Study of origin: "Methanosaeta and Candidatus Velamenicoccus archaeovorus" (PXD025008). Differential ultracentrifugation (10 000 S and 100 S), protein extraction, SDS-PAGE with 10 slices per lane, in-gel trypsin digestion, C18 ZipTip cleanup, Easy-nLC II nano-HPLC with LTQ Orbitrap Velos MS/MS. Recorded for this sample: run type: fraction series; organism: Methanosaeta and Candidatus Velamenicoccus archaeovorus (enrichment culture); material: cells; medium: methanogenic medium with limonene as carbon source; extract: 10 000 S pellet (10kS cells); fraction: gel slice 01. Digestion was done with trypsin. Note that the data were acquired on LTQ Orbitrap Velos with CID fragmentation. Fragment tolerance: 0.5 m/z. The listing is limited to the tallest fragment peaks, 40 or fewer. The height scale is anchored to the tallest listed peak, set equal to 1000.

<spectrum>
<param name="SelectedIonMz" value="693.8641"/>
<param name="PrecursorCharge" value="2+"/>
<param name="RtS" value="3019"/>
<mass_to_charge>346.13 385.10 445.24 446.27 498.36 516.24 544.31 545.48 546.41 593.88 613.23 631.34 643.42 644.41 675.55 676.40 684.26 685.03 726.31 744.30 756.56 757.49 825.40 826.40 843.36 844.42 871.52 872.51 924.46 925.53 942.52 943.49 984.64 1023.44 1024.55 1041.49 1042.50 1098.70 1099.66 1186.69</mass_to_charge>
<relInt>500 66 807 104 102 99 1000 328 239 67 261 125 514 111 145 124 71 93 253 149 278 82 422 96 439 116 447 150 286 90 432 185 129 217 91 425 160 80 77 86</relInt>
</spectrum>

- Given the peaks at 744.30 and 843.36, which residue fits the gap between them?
  The match is valine (V): gap 99.06, residue mass 99.07.

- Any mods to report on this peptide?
  Modifications to report: none.

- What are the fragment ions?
  346.13 -> y3 +GNR | 445.24 -> y4 +V | 544.31 -> y5 +V | 643.42 -> y6 +V | 756.56 -> y7 +L | 871.52 -> y8 +D | 984.64 -> y9 +L | 1186.69 -> y11 +SD | 593.88 -> y11++ | 516.24 -> b5 | 631.34 -> b6 +D | 744.30 -> b7 +L | 843.36 -> b8 +V | 942.52 -> b9 +V | 1041.49 -> b10 +V | 1098.70 -> b11 +G | 385.10 -> b4-H2O | 498.36 -> b5-H2O | 613.23 -> b6-H2O | 726.31 -> b7-H2O | 825.40 -> b8-H2O | 924.46 -> b9-H2O | 685.03 -> precursor-H2O++ | 446.27 -> y4 iso1 | 545.48 -> y5 iso1 | 644.41 -> y6 iso1 | 757.49 -> y7 iso1 | 826.40 -> b8-H2O iso1 | 844.42 -> b8 iso1 | 872.51 -> y8 iso1 | 925.53 -> b9-H2O iso1 | 943.49 -> b9 iso1 | 1042.50 -> b10 iso1

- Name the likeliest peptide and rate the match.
  EASDLDLVVVGNR (firm)

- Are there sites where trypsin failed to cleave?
  No.

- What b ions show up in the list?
  b5, b6, b7, b8, b9, b10 and b11.

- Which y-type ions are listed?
  y3, y4, y5, y6, y7, y8, y9 and y11.

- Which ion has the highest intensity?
  At m/z 544.31 the ion is y5, which denotes the last 5 residues (VVGNR), charge 1+.